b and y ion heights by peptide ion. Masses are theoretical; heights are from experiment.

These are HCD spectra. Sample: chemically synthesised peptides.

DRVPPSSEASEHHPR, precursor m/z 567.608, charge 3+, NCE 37
<pre>
m/z 272.172 (I 999) y2
m/z 371.204 (I 649) b3
m/z 546.290 (I 619) y4
m/z 762.364 (I 589) y6
m/z 409.231 (I 579) y3
m/z 833.401 (I 420) y7
m/z 868.416 (I 360) b8
m/z 273.648 (I 310) y4^2
m/z 739.373 (I 310) b7
m/z 234.632 (I 270) b4^2
m/z 175.119 (I 250) y1
m/z 1155.528 (I 250) b11
m/z 652.341 (I 240) b6
m/z 272.135 (I 170) b2
m/z 417.204 (I 170) y7^2
m/z 1292.587 (I 140) b12
m/z 1026.485 (I 120) b10
m/z 617.284 (I 100) y11^2
m/z 646.797 (I 100) b12^2
m/z 665.810 (I 100) y12^2
m/z 675.332 (I 100) y5
m/z 326.674 (I 90) b6^2
m/z 338.170 (I 90) y5^2
m/z 525.242 (I 90) y9^2
</pre>

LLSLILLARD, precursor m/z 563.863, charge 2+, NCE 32
<pre>
m/z 900.551 (I 999) y8
m/z 587.351 (I 719) y5
m/z 227.175 (I 559) b2
m/z 700.435 (I 509) y6
m/z 314.207 (I 390) b3
m/z 474.267 (I 350) y4
m/z 361.183 (I 210) y3
m/z 427.292 (I 180) b4
m/z 813.519 (I 170) y7
m/z 540.376 (I 70) b5
m/z 1013.635 (I 70) y9
m/z 290.146 (I 60) y2
m/z 350.721 (I 20) y6^2
m/z 653.460 (I 20) b6
</pre>

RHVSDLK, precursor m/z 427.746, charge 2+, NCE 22
<pre>
m/z 595.295 (I 999) b5
m/z 260.197 (I 749) y2
m/z 708.379 (I 190) b6
m/z 147.113 (I 140) y1
m/z 298.151 (I 40) b5^2
m/z 698.383 (I 30) y6
m/z 393.236 (I 20) b3
</pre>

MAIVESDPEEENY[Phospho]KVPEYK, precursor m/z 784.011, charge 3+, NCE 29
<pre>
m/z 802.848 (I 999) y12^2
m/z 203.085 (I 839) b2
m/z 536.271 (I 739) y4
m/z 1017.933 (I 729) y16^2
m/z 316.169 (I 599) b3
m/z 968.398 (I 500) y15^2
m/z 903.877 (I 450) y14^2
m/z 1074.475 (I 330) y17^2
m/z 310.176 (I 250) y2
m/z 860.361 (I 180) y13^2
m/z 1120.507 (I 100) y8
m/z 415.237 (I 90) b4
m/z 635.340 (I 90) y5
m/z 1109.993 (I 90) y18^2
m/z 147.113 (I 70) y1
m/z 1006.465 (I 40) y7
m/z 544.280 (I 30) b5
m/z 689.800 (I 30) y10^2
</pre>